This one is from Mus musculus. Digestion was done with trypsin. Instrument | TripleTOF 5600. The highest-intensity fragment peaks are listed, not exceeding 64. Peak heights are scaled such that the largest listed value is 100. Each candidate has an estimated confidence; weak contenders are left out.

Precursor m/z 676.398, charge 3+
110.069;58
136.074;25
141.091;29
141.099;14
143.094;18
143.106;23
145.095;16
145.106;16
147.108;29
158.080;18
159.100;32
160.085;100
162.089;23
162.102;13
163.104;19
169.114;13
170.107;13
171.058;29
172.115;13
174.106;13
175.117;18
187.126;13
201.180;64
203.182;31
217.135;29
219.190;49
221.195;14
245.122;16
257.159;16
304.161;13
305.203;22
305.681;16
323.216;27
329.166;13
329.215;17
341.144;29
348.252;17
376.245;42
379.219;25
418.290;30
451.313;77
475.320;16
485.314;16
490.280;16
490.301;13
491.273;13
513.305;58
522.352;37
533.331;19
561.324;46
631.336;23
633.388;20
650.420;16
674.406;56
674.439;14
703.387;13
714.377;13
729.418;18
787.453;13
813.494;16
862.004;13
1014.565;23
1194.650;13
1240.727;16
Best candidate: [iTRAQ8plex]-GQALPQDLLHQAK[iTRAQ8plex] (99%)
Formula: C76[13C]14H151N25[15N]2O25 | Share of listed intensity explained: 29% | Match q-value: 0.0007 | Neutral mass: 2026.172 Da
Assignments: 451.313: y1, 110.069: H immonium, 513.305: y11(3+), 674.406: b4, 561.324: b3, 522.352: y2, 341.144: PQD internal, 1014.565: b7, 633.388: y3-NH3, 533.331: a3, 650.420: y3, 1240.727: b9, 490.301: b2